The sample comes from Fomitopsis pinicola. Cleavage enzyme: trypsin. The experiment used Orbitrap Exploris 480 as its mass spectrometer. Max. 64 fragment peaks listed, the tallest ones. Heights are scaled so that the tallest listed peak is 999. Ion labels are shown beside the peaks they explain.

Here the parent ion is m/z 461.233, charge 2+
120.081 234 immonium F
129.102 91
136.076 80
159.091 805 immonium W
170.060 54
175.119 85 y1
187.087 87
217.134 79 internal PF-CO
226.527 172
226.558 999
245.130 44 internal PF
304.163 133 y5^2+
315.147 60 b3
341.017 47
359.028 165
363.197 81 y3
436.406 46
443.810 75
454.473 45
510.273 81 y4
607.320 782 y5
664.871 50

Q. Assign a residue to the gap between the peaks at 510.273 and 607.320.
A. The match is proline (P): gap 97.047, residue mass 97.053.

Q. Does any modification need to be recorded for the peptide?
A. No, none to report.

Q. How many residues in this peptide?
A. It contains 8 residues.

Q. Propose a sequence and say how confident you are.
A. GAWPFSTR - 98%